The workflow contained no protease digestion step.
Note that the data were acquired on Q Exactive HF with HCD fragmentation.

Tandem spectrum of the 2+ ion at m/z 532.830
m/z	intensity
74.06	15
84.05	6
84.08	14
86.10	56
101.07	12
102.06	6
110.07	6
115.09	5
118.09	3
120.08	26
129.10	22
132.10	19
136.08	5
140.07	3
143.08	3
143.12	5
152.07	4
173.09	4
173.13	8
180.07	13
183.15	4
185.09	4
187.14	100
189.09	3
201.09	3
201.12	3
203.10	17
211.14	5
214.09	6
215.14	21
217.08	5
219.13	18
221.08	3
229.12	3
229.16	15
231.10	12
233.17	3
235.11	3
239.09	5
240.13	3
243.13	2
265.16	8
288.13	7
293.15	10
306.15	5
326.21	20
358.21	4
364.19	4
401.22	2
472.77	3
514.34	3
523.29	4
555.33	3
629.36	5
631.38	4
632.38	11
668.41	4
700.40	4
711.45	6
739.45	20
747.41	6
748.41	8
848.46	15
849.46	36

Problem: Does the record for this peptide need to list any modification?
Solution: No, there is none to report.

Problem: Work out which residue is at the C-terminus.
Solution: It is leucine or isoleucine (L/I).

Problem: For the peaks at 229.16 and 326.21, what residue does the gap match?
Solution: The difference is 97.05, which corresponds to proline (P), residue mass 97.05.

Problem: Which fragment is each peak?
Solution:
y1 +L 132.10
y2 +P 229.16
y3 +P 326.21
b2 +AE 201.09
b5 +VRV 555.33
b6 +I 668.41
b7 +A 739.45
y2-H2O 211.14
a2 173.09
a7 711.45
immonium E-H2O 84.05
immonium L/I 86.10
immonium E 102.06

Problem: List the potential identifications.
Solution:
1. AEVRVIAPPL (confident)

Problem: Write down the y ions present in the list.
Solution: y1, y2 and y3.

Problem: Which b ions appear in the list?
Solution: b2, b5, b6 and b7.

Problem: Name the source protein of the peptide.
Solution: Leucine-rich repeat-containing protein 20 (LRRC20, Q8TCA0), residues 158 to 167.

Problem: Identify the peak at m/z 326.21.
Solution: m/z 326.21 = y3; the last 3 residues (PPL), charge 1+.